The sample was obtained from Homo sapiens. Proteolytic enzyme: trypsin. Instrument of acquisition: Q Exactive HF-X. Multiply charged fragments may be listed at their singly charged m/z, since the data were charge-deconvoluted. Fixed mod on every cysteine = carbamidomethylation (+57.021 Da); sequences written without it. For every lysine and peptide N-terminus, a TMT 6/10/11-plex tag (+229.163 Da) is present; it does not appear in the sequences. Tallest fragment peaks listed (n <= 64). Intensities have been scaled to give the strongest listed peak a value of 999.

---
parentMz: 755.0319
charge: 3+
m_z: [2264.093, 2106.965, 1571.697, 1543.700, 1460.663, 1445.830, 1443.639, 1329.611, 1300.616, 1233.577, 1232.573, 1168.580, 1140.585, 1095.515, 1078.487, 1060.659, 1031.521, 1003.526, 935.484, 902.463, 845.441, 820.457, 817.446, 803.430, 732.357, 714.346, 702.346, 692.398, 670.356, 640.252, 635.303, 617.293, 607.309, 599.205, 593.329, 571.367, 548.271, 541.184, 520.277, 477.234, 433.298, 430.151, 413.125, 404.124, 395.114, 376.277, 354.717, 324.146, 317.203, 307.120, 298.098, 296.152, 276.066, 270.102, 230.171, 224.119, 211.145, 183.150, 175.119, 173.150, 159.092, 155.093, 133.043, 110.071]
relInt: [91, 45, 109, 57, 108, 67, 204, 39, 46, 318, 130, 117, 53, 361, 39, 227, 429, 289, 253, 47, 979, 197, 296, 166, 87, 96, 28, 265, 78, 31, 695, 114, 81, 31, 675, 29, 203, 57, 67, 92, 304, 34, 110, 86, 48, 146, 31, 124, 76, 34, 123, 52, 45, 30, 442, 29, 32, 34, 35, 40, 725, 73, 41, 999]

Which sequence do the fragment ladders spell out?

The precursor sits at m/z 755.0319 with charge 3+, so the neutral mass is 2262.074 Da.

With water plus a proton (19.018) as the starting point, the y ladder from the C-terminus reads:
y1 376.277: +357.259 = K(+229.16)
y2 433.298: +57.021 = G
y3 593.329: +160.031 = C(+57.02)
y4 692.398: +99.069 = V
y5 820.457: +128.059 = Q
y6 935.484: +115.027 = D
y7 1095.515: +160.031 = C(+57.02)
y8 1232.573: +137.058 = H
How far from the last y ion to MH+? 1030.51 = a gap that this step does not resolve

We read the b series from the N-terminus, starting from a proton (1.007):
b1 317.203: +316.196 = S with the terminal +229.16
b2 477.234: +160.031 = C(+57.02)
b3 548.271: +71.037 = A
b4 635.303: +87.032 = S
b5 732.357: +97.054 = P
b6 845.441: +113.084 = L/I
b7 1031.521: +186.080 = W
b8 1168.580: +137.059 = H
b10 1443.639: +275.059 = a gap consistent with C(+57.02) + D
b11 1571.697: +128.058 = Q

We match the spectrum to SCASPLWHCDQVCGK, calculated mass 2262.075 Da. Telling L from I takes more than these masses.

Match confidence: secure
Annotation: 110.071 imm H, 133.043 imm C(cam), 159.092 imm W, 183.150 internal PL-CO, 211.145 internal PL, 230.171 tag ion, 270.102 internal HC-CO, 276.066 internal CD, 296.152 internal WH-CO, 298.098 internal HC, 317.203 b1+, 324.146 internal WH, 376.277 y1+, 404.124 internal CDQ, 413.125 internal HCD, 433.298 y2+, 477.234 b2+, 520.277 a3+, 541.184 internal HCDQ, 548.271 b3+, 593.329 y3+, 599.205 internal WHCD, 607.309 a4+, 617.293 b4-H2O+, 635.303 b4+, 692.398 y4+, 714.346 b5-H2O+, 732.357 b5+, 803.430 y5-NH3+, 817.446 a6+, 820.457 y5+, 845.441 b6+, 935.484 y6+, 1003.526 a7+, 1031.521 b7+, 1078.487 y7-NH3+, 1095.515 y7+, 1140.585 a8+, 1168.580 b8+, 1232.573 y8+, 1443.639 b10+, 1543.700 a11+, 1571.697 b11+